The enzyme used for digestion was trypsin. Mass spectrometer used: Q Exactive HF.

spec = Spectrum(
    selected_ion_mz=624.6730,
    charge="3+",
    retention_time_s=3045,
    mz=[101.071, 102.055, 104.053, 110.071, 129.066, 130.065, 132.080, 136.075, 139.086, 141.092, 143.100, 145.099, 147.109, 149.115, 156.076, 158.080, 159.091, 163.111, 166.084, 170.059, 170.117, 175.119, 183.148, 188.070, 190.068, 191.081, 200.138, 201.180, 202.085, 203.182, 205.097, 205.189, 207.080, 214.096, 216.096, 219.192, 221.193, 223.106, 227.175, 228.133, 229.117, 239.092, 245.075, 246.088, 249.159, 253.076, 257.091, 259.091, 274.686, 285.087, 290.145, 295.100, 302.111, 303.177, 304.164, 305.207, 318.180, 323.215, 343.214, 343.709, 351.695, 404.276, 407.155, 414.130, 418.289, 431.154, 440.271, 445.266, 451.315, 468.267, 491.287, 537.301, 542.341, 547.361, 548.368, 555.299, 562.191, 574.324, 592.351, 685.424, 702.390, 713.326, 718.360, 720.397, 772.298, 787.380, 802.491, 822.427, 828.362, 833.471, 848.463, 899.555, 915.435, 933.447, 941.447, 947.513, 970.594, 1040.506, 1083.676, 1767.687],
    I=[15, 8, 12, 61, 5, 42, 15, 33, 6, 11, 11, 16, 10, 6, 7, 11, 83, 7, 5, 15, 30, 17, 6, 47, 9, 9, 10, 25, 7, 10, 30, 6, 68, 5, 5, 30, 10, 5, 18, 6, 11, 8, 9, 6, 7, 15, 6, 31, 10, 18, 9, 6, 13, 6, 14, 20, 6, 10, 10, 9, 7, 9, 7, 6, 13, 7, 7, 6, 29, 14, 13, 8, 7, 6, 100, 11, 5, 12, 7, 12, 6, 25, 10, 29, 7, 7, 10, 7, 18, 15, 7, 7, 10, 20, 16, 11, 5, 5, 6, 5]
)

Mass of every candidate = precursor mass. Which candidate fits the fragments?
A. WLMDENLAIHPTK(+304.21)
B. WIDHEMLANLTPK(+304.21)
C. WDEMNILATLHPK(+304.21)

The peptide is WDEMNILATLHPK(+304.21) (C).

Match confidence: near certain, 99%
Fragment annotation: E immonium = 102.055 | M immonium = 104.053 | H immonium = 110.071 | W immonium = 159.091 | y2^2+ = 274.686 | b2 = 302.111 | y3^2+ = 343.214 | b3 = 431.154 | y1 = 451.315 | y7^2+ = 542.341 | y2 = 548.368 | b4 = 562.191 | y3 = 685.424 | b6-NH3 = 772.298 | y5 = 899.555 | y6 = 970.594 | y7 = 1083.676